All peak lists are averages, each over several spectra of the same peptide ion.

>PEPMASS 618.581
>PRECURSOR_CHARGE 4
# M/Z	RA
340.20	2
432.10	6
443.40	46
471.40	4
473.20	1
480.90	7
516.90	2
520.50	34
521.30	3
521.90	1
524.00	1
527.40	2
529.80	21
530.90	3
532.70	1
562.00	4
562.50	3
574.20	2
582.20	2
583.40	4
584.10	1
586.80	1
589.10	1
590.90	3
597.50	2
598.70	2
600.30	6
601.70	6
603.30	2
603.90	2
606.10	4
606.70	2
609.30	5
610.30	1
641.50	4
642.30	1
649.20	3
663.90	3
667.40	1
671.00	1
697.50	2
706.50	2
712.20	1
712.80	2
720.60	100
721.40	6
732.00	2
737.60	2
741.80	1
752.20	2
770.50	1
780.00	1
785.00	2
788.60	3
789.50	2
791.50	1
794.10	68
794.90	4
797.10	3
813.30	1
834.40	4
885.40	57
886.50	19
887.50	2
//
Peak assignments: 527.40 is y5, 529.80 is b13 3+, 641.50 is y6, 663.90 is b11 2+, 720.60 is b12 2+, 788.60 is y7, 789.50 is y7 iso1, 794.10 is b13 2+, 885.40 is y8, 886.50 is y8 iso1
Sequences that fit:
#1 YPVVQHFHFGNLFPFNPLVAK (99%)
Modified residues: none
Elemental formula: C123H171N29O26
Backbone bonds with an ion: 6 of 20

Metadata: Organism of origin: Schizosaccharomyces pombe. Fragment ions were generated by CID. MS2 resolution: low (0.5 m/z tolerance).